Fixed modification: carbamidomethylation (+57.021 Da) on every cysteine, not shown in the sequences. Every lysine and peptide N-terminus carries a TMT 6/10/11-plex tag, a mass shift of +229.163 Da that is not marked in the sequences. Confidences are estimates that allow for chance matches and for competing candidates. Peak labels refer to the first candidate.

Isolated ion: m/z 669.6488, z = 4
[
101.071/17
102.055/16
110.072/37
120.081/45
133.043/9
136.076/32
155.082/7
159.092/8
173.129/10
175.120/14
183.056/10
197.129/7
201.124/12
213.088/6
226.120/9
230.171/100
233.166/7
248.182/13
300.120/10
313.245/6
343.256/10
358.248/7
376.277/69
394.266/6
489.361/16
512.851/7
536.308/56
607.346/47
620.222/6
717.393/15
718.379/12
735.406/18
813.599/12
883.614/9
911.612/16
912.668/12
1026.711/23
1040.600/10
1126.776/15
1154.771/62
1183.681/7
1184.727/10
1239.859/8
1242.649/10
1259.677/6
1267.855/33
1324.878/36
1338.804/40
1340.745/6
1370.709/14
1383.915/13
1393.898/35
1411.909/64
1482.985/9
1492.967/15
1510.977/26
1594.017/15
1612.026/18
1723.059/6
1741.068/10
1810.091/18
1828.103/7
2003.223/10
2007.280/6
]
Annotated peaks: 230.17 [cleaved tag] | 376.28 [y1] | 1411.91 [b9] | 1154.77 [b6] | 536.31 [y2] | 607.35 [y3] | 1324.88 [b8] | 1393.90 [b9-18] | 1267.86 [b7] | 1510.98 [b10] | 1026.71 [b5] | 735.41 [y4] | 1612.03 [b11] | 1810.09 [b13-18] | 101.07 [Q immonium] | 102.06 [E immonium] | 717.39 [y4-18] | 1594.02 [b11-18] | 1126.78 [a6] | 1492.97 [b10-18] | 1383.92 [a9] | 201.12 [int VT] | 718.38 [y4-17] | 813.60 [b3] | 912.67 [b4] | 343.26 [b1] | 173.13 [int VT-28] | 1741.07 [b12] | 1482.99 [a10] | 133.04 [C(cam) immonium] | 1239.86 [a7] | 1828.10 [b13] | 1723.06 [b12-18]
Sequences that fit:
* LLKVNQIGSVTESLQACK (prob. 98%)
Modified residues: only the fixed ones
Precursor error: +0.0 ppm
Matched intensity: 68%
Measured neutral mass: 2674.566 Da
Termini: one end was not made by the enzyme
Order not fixed by the main ion series: L2-K3

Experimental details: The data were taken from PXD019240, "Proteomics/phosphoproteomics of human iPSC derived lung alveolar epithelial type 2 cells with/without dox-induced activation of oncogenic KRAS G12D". Source species: Homo sapiens. Sample details: strain: iPSC line with NKX2-1 GFP and SFTPC tdTomato reporters; material: iPSC-derived alveolar epithelial type 2 cells; genotype: doxycycline-inducible KRAS G12D in AAVS1; extract: whole proteome; tmt mix: doxycycline vs vehicle. The proteins had been digested by trypsin. MS used: Q Exactive HF-X. Fragment peaks have been charge-reduced to 1+ wherever their charge could be determined.